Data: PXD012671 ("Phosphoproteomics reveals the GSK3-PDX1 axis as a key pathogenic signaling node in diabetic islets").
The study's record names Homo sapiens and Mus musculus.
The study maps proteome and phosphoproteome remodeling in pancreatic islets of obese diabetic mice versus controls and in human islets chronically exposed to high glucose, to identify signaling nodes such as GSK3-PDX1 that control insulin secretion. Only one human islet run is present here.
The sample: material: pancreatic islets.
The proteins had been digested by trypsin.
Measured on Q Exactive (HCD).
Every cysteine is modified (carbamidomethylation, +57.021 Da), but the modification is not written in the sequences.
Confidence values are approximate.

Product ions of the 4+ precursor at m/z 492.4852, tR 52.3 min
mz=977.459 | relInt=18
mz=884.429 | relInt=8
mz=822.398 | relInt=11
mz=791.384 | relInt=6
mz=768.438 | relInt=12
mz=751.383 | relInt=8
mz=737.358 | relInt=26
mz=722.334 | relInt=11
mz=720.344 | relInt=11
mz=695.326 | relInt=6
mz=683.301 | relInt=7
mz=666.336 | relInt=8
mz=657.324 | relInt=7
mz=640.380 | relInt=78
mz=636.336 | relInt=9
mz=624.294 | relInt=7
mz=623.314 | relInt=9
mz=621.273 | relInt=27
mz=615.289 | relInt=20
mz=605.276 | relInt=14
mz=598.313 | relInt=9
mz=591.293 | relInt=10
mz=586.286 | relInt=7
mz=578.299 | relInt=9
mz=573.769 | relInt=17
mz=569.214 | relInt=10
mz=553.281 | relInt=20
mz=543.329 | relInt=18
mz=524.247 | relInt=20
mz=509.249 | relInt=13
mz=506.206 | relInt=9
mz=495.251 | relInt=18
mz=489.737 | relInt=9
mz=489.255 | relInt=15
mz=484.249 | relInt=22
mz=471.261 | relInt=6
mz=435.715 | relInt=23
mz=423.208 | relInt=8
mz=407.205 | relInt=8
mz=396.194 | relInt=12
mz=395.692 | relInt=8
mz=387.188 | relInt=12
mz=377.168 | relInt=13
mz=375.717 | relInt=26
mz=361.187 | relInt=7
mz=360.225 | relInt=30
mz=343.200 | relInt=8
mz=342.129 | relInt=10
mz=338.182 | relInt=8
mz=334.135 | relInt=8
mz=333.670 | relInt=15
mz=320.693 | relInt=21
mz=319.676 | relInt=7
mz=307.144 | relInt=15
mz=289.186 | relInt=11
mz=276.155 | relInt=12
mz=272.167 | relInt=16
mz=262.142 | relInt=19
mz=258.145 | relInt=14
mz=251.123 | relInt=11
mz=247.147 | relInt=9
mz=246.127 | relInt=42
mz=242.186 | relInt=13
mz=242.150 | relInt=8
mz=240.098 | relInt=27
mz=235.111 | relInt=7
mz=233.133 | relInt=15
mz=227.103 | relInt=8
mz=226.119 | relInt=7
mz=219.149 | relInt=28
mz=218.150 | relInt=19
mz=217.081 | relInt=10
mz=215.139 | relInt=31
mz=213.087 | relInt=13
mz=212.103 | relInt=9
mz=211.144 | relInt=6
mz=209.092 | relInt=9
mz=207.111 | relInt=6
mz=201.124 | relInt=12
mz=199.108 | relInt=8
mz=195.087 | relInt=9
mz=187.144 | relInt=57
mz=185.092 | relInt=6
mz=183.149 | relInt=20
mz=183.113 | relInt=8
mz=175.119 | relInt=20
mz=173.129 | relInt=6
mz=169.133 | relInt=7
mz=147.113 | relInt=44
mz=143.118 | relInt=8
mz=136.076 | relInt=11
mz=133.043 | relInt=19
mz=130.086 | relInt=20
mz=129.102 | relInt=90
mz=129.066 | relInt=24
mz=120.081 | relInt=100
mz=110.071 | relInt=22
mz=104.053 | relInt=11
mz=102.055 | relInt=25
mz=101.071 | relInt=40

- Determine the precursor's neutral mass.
  1965.912 Da. Working: subtract the proton mass 1.00728 from the m/z, then multiply by 4.

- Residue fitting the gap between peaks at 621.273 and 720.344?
  A difference of 99.071 is observed; it matches valine (V), residue mass 99.068.

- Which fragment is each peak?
  147.11 -> y1, 276.16 -> y2, 621.27 -> y5, 720.34 -> y6, 666.34 -> b6, 333.67 -> b6^2, 407.21 -> b7^2, 435.72 -> b8^2, 509.25 -> b9^2, 573.77 -> b10^2, 624.29 -> b11^2, 129.10 -> y1-H2O, 130.09 -> y1-NH3, 258.15 -> y2-H2O, 387.19 -> y3-H2O, 615.29 -> b11-H2O^2, 102.06 -> immonium E, 110.07 -> immonium H, 120.08 -> immonium F

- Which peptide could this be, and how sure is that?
  RAAETHFGFETVSEEEK
Conf.: 0.99

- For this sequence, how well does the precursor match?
  The theoretical value, m/z 492.4840, yields a relative error of +2.5 ppm.